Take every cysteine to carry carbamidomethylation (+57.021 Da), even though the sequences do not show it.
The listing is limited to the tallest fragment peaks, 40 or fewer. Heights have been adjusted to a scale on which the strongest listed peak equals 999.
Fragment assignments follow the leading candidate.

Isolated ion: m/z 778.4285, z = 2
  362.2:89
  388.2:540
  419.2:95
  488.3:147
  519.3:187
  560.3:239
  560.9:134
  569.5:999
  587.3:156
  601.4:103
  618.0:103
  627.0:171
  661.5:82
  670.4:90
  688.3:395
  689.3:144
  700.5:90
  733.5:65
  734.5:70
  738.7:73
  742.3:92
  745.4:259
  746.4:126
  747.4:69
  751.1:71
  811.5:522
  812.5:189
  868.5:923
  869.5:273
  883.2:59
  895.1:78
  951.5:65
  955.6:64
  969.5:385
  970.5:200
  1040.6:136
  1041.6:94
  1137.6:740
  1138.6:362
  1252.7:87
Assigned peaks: y_11^2+ = 569.5 | y_8 = 868.5 | y_11 = 1137.6 | y_7 = 811.5 | b_7 = 688.3 | y_9 = 969.5 | y_11 isotope = 1138.6 | y_8 isotope = 869.5 | b_8 = 745.4 | y_9 isotope = 970.5 | y_7 isotope = 812.5 | y_12^2+ = 627.0 | b_6 = 587.3 | y_4 = 488.3 | b_7 isotope = 689.3 | y_10 = 1040.6 | b_8 isotope = 746.4 | y_12-H2O^2+ = 618.0 | y_5 = 601.4 | b_4 = 419.2 | y_10 isotope = 1041.6 | b_7-H2O = 670.4 | y_13^2+ = 700.5 | y_12 = 1252.7 | y_9-H2O = 951.5 | b_10 = 955.6
Matches:
1. GVFDPATGPIIEALR: very high, 99%
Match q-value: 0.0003 | Organism: Trypanosoma cruzi | Neutral mass: 1554.842 Da

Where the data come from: Species sampled: Trypanosoma cruzi Dm28c. Protein cleavage by trypsin. The mass spectrometer used for acquisition was LTQ Orbitrap XL ETD. The fragment scans are low resolution (about ±0.5 m/z).